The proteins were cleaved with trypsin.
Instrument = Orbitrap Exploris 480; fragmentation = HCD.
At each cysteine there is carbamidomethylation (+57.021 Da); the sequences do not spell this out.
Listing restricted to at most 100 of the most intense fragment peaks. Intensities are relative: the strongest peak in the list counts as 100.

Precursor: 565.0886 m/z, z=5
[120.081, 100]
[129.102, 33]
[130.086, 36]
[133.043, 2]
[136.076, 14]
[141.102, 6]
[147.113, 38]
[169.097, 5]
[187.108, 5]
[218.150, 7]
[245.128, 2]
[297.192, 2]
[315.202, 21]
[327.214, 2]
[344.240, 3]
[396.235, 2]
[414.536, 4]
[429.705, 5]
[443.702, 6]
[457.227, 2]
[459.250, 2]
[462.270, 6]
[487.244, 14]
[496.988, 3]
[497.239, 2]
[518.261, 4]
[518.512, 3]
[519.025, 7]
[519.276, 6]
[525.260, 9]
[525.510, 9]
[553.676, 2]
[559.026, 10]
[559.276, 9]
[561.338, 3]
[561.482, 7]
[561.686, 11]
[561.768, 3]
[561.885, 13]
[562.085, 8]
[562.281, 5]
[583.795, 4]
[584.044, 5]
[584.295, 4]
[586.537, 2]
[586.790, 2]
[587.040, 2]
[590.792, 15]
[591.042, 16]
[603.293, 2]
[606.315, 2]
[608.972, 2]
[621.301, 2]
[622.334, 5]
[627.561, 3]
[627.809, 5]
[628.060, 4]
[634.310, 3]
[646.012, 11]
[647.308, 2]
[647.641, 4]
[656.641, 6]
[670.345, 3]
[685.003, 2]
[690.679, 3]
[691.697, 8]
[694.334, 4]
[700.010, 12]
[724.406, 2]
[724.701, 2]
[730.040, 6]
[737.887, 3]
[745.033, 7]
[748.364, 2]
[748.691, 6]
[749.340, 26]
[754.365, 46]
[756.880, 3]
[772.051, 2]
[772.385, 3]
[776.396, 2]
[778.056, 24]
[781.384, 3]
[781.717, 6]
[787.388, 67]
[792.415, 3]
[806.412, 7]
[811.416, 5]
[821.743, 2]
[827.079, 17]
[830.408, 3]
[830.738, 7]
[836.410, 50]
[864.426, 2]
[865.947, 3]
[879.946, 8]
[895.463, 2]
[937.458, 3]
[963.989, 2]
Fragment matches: 147.113 -> y1 | 218.150 -> y2 | 315.202 -> y3 | 462.270 -> y4 | 561.338 -> y5 | 724.406 -> y6 | 670.345 -> y11 2+ | 622.334 -> y15 3+ | 646.012 -> y16 3+ | 691.697 -> y17 3+ | 730.040 -> y18 3+ | 327.214 -> b3 | 487.244 -> b4 | 634.310 -> b5 | 749.340 -> b6 | 443.702 -> b7 2+ | 621.301 -> b10 2+ | 414.536 -> b10 3+ | 457.227 -> b11 3+ | 608.972 -> b15 3+ | 700.010 -> b17 3+ | 754.365 -> b18 3+ | 787.388 -> b19 3+ | 836.410 -> b20 3+ | 129.102 -> y1-H2O | 130.086 -> y1-NH3 | 297.192 -> y3-H2O | 459.250 -> a4 | 606.315 -> a5 | 561.482 -> parent-H2O 5+ | 561.686 -> parent-NH3 5+ | 141.102 -> internal-PA-CO | 169.097 -> internal-PA | 245.128 -> internal-FP | 120.081 -> imm(F) | 133.043 -> imm(C(cam)) | 136.076 -> imm(Y) | 561.885 -> parent-NH3 5+ 13C | 562.085 -> parent-NH3 5+ 13C2 | 562.281 -> parent-NH3 5+ 13C3
First choice: RLGCFDHAQRQLGERCLYVFPAK (prob. 0.99)
Mods: only the fixed ones; Theoretical neutral mass: 2820.4064 Da; Error: +0.1 ppm; Explained intensity: 67%; Order taken from the database: R1-G3, Q9-R10, G13-R15, C16-L17